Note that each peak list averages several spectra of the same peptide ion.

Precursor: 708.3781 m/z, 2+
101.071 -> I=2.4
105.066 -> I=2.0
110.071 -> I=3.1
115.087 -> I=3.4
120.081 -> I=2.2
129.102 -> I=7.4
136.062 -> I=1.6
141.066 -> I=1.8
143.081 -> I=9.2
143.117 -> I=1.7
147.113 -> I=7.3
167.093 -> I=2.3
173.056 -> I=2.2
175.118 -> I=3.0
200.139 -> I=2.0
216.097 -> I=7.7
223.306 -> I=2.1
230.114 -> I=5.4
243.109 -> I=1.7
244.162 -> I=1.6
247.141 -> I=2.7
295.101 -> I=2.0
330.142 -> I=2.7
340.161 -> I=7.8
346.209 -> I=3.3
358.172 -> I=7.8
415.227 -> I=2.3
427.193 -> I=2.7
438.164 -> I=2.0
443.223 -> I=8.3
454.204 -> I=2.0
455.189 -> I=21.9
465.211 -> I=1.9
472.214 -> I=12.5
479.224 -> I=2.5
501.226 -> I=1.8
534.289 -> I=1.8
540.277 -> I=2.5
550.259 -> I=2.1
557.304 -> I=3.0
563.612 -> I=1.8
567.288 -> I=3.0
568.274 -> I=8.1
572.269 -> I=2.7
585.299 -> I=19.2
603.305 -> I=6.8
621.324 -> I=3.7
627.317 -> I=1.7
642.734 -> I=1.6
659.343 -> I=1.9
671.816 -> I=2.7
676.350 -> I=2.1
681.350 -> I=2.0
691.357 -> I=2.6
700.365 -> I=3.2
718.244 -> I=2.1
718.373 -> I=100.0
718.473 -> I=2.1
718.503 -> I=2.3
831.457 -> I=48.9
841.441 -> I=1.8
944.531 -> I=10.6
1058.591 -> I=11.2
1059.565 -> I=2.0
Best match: [Methyl]-GASQNIIPSSTGAAK (0.99)
Modified residues: methylation on the N-terminus | Calculated mass: 1414.7416 Da | Bond coverage: 10 of 14 | Taxon: Escherichia coli | Residues the ladder does not order: G1-A2, S10-T11, G12-A14
Ion assignments:
718.37  y(8)
831.46  y(9)
455.19  b(5)-NH3
585.30  b(6)
472.21  b(5)
1058.59  y(11)
944.53  y(10)
143.08  b(2)
443.22  int SQNI
568.27  b(6)-NH3
340.16  b(4)-H2O
358.17  b(4)
216.10  int SQ
129.10  y(1)-H2O
147.11  y(1)
603.31  y(7)-H2O
230.11  b(3)
621.32  y(7)
115.09  a(2)
346.21  y(4)
700.37  y(8)-H2O
567.29  b(6)-H2O
557.30  a(6)
330.14  int SQN
101.07  immonium Q
454.20  b(5)-H2O
200.14  y(2)-H2O
681.35  b(7)-NH3
534.29  y(6)
501.23  int PSSTGA
243.11  int QN

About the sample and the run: The material is from Escherichia coli. Tandem mass spectra were obtained by HCD.